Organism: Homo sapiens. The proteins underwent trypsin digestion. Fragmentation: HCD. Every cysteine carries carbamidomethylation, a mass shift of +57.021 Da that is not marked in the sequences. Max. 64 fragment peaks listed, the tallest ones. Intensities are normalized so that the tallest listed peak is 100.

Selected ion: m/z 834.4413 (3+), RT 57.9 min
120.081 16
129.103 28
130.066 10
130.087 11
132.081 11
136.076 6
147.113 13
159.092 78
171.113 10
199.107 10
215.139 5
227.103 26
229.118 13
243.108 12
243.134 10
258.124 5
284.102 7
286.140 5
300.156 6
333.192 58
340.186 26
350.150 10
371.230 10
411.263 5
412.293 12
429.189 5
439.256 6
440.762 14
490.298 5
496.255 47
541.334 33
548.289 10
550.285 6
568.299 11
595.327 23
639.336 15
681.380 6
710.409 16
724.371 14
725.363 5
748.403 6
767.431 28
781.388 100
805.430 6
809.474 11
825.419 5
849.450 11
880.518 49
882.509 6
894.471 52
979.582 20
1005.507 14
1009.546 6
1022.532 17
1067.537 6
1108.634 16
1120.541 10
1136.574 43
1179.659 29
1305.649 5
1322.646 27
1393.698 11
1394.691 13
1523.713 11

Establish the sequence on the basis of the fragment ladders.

In neutral form, the 3+ precursor at m/z 834.4413 has a mass of 2500.302 Da.

y fragments, read from the C-terminus, starting with one water and one proton (19.018):
y1 147.113: +128.095 = K
y2 333.192: +186.079 = W
y3 496.255: +163.063 = Y
y4 595.327: +99.072 = V
y5 724.371: +129.044 = E
y6 781.388: +57.017 = G
y7 894.471: +113.083 = L/I
y8 1022.532: +128.061 = Q
y9 1136.574: +114.042 = N
y10 1322.646: +186.072 = W
y11 1393.698: +71.052 = A
Subtracting the last y ion from MH+: 1107.61 = a gap that this step does not resolve

Starting from a proton (1.007), the b series reads from the N-terminus:
b2 171.113: +170.106 = a gap that fits A + V, or G + L/I (order open)
b4 412.293: +241.180 = a gap that fits K + L/I (order open)
b5 541.334: +129.041 = E
b7 767.431: +226.097 = a gap that fits E + P (order open)
b8 880.518: +113.087 = L/I
b9 979.582: +99.064 = V
b10 1108.634: +129.052 = E
b11 1179.659: +71.025 = A

Combined: [170.106 Da][241.180 Da]E[226.097 Da]LVEAWNQLGEVYWK. These steps give only the mass of each gap. Each L may be isoleucine.

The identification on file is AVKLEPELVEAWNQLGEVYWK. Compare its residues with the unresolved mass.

The gap of 170.106 is AV, calculated 170.106.
The gap of 241.180 is KL, calculated 241.179.
The gap of 226.097 is PE, calculated 226.095.
Peptide mass: 2500.300 Da (calculated).

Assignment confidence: near certain
Fragment assignments: 129.103 [y1-H2O]; 130.087 [y1-NH3]; 136.076 [immonium Y]; 147.113 [y1]; 159.092 [immonium W]; 171.113 [b2]; 199.107 [int EP-CO]; 215.139 [int LE-CO]; 227.103 [int EP]; 229.118 [int VE]; 243.108 [int NQ]; 243.134 [int LE]; 258.124 [int AW]; 286.140 [int GEV]; 300.156 [int VEA]; 333.192 [y2]; 340.186 [int LEP]; 350.150 [int YW]; 371.230 [int KLE]; 412.293 [b4]; 429.189 [int WNQ]; 439.256 [int PELV]; 440.762 [b8(2+)]; 490.298 [b9(2+)]; 496.255 [y3]; 541.334 [b5]; 568.299 [int PELVE]; 595.327 [y4]; 639.336 [int PELVEA]; 724.371 [y5]; 767.431 [b7]; 781.388 [y6]; 880.518 [b8]; 894.471 [y7]; 979.582 [b9]; 1005.507 [y8-NH3]; 1022.532 [y8]; 1108.634 [b10]; 1136.574 [y9]; 1179.659 [b11]; 1322.646 [y10]; 1393.698 [y11]; 1394.691 [y11 M+1]